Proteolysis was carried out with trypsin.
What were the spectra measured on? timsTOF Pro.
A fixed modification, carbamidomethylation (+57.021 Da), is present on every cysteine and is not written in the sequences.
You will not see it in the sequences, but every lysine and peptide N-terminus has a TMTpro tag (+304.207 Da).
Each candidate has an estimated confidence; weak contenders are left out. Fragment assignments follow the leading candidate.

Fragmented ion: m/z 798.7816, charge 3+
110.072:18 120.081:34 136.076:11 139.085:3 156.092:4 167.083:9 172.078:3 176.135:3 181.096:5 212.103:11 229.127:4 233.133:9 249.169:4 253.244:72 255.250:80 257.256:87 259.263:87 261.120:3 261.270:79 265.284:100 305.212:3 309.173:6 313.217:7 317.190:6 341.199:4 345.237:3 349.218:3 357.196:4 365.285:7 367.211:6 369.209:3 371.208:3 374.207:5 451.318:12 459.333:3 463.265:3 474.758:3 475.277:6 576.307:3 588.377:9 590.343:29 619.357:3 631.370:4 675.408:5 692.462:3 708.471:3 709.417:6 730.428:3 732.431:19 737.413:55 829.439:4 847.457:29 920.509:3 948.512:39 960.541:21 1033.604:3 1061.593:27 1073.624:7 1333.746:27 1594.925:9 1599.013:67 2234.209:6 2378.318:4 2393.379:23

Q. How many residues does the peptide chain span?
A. 16 amino acid residues.

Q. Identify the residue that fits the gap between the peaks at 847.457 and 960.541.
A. The spacing comes out at 113.084. That corresponds to leucine or isoleucine (L/I), residue mass 113.084.

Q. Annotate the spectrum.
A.
* 737.413 = b4
* 948.512 = b6
* 120.081 = immonium F
* 847.457 = y5
* 590.343 = b3
* 1333.746 = y9
* 1061.593 = b7
* 960.541 = y6
* 732.431 = y4
* 110.072 = immonium H
* 451.318 = y1
* 136.076 = immonium Y
* 588.377 = y2
* 1073.624 = y7
* 709.417 = a4
* 675.408 = y3
* 374.207 = int(LPY)
* 829.439 = y5-H2O
* 920.509 = a6
* 1033.604 = a7
* 305.212 = cleaved tag

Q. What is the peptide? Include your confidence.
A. GLDFPNLPYLIDGSHK
Confidence: high, 99%

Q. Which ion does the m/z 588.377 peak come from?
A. The identity of the m/z 588.377 peak is y2: the last 2 residues (HK), charge 1+.